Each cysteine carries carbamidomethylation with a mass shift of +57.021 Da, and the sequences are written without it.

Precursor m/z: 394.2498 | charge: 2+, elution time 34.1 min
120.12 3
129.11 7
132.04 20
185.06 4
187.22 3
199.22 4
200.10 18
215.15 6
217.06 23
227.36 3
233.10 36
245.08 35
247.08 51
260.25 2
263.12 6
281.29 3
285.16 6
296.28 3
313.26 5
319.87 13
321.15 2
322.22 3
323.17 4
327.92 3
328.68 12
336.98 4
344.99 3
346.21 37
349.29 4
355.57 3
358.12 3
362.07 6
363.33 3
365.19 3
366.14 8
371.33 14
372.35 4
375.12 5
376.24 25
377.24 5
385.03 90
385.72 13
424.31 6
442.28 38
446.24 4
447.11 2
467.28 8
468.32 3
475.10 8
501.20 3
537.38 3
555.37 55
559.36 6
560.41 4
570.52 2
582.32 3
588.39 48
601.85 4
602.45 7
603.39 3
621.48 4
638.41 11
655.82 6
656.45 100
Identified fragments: 132.04 y1; 233.10 y2; 346.21 y3; 475.10 y4; 588.39 y5; 200.10 b2; 313.26 b3; 442.28 b4; 555.37 b5; 656.45 b6; 328.68 b6^2; 215.15 y2-18; 296.28 b3-17; 424.31 b4-18; 537.38 b5-18; 638.41 b6-18; 319.87 b6-18^2; 285.16 a3; 385.03 p-18^2
Best hit: AKLEITL
P(correct): 98%
Alternative assignments: -
PTMs: none; Calculated monoisotopic mass: 786.4851 Da; Mass error: -0.1 ppm; Intensity explained: 62%; Bond coverage: 5 of 6; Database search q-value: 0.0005; Protein match: Large ribosomal subunit protein uL30 (rpmD, P19947); Residues: 2-8; Taxon: Bacillus subtilis; Neutral mass: 786.485 Da; Cleavage: one end was not made by the enzyme; Residues the ladder does not order: A1-K2

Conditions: Source organism: Bacillus subtilis subsp. subtilis str. 168. Sample details: strain: 168 trp+; material: cells (intracellular proteins); extract: Lys-C digest; method: LTQ Orbitrap Elite, CID. Fragmentation | CID. Expect fragment mass errors of up to 0.5 m/z.